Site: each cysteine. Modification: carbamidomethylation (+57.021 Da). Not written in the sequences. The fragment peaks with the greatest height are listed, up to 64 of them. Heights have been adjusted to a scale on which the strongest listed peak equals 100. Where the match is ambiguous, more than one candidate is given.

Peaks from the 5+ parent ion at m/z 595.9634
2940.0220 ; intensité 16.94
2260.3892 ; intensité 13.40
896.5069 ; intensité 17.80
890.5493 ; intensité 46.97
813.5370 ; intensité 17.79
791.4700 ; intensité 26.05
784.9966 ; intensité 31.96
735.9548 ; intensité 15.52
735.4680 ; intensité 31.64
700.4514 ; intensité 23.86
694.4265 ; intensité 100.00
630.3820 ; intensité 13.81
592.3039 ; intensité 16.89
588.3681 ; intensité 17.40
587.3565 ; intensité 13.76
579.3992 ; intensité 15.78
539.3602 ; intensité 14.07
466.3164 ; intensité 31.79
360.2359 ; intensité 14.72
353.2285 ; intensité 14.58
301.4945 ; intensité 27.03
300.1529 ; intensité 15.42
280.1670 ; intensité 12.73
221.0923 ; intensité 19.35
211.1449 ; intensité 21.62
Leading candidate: RPVIIDPVYGSPLVTSLINKILLNGKR - 0.90
PTMs: none
Precursor mass error: +3.7 ppm
Matched intensity: 69%
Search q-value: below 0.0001
Observed mass: 2974.781 Da
Stretches of unproven order: R1-V3, Y9-L13, T15-K20, L23-N24, G25-R27
Annotation: int(PL) (211.1449) | int(YG) (221.0923) | b3 (353.2285) | y3 (360.2359) | b4 (466.3164) | b5 (579.3992) | y5 (587.3565) | b6 (694.4265) | y6 (700.4514) | y13(2+) (735.4680) | y14(2+) (784.9966) | b7 (791.4700) | y7 (813.5370) | b8 (890.5493)

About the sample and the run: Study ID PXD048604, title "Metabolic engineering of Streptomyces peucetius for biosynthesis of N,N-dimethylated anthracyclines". Species: Streptomyces peucetius subsp. caesius. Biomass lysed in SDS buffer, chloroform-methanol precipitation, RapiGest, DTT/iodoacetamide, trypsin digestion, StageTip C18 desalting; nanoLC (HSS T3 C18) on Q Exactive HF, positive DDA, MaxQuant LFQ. Protein digestion was performed with trypsin. Fragmentation by HCD; spectra measured on Q Exactive HF.